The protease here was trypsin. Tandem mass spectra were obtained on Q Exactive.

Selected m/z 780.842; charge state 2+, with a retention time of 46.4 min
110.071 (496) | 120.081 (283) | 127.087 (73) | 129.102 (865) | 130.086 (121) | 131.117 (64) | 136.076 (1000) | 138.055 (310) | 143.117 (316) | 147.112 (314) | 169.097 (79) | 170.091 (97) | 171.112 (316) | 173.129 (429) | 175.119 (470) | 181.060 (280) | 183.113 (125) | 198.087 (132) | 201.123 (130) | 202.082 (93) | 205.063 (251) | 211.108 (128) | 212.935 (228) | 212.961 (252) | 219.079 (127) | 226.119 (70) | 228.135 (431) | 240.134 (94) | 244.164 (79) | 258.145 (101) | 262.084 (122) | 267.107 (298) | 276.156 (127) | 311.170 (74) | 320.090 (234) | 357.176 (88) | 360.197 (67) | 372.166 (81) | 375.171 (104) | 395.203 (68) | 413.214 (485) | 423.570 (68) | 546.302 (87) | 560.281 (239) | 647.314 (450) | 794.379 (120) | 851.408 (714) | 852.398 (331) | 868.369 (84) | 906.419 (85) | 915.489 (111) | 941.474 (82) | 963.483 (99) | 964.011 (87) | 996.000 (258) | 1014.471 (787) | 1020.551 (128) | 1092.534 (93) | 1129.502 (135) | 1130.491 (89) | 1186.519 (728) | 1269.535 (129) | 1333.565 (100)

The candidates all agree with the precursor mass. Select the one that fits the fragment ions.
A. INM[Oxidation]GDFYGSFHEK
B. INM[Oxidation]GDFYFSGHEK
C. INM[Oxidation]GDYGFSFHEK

It is C, INM[Oxidation]GDYGFSFHEK.

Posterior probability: 0.99
Labelled peaks:
- imm(H), 110.071
- imm(F), 120.081
- y1-H2O, 129.102
- y1-NH3, 130.086
- imm(Y), 136.076
- y1, 147.112
- int. M[Oxidation]G, 205.063
- b2-NH3, 211.108
- b2, 228.135
- y2-H2O, 258.145
- int. NM[Oxidation], 262.084
- int. HE, 267.107
- y2, 276.156
- b3-CH4SO, 311.170
- int. M[Oxidation]GD, 320.090
- int. SFH, 372.166
- b3, 375.171
- y3-H2O, 395.203
- y3, 413.214
- y4, 560.281
- y5, 647.314
- y6, 794.379
- y7, 851.408
- y8, 1014.471
- y9, 1129.502
- y10, 1186.519
- y11, 1333.565